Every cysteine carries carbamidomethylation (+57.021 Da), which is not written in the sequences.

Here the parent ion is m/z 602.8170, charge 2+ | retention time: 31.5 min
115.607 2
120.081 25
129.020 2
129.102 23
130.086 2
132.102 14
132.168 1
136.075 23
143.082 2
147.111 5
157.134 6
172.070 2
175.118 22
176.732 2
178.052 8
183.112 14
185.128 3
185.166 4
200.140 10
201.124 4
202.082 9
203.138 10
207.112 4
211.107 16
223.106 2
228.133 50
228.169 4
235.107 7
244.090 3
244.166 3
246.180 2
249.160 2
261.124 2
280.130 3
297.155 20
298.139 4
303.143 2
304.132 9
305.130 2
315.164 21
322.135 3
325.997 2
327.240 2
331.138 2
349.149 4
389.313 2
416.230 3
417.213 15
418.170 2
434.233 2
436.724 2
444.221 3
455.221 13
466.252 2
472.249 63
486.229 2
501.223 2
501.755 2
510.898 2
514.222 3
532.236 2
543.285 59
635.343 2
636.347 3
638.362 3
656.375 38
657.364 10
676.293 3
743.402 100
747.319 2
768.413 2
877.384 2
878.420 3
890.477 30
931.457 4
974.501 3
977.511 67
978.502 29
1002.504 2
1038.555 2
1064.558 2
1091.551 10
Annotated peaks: Imm-F 120.081, internal LA-CO 157.134, y1 175.118, internal SL-H2O 183.112, internal LA 185.128, a2 200.140, internal SL 201.124, internal NS 202.082, internal SF-CO 207.112, b2-NH3 211.107, b2 228.133, internal SF 235.107, b3-H2O 297.155, b3-NH3 298.139, b3 315.164, internal NSF-H2O 331.138, internal NSF 349.149, b4-H2O 444.221, y4-NH3 455.221, y4 472.249, b5-NH3 532.236, y5 543.285, y6-H2O 638.362, y6 656.375, y7 743.402, y8 890.477, y9 977.511, y10 1091.551
Rank 1: LNSFSLAPAER
Est. probability: 0.80
Other contenders: LNSFSIAPAER (prob. 0.15)
I/L variants: identical fragment masses.
Neutral mass: 1203.619 Da

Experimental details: The sample is from Bacillus subtilis. The protease here was trypsin. Spectra from Q Exactive.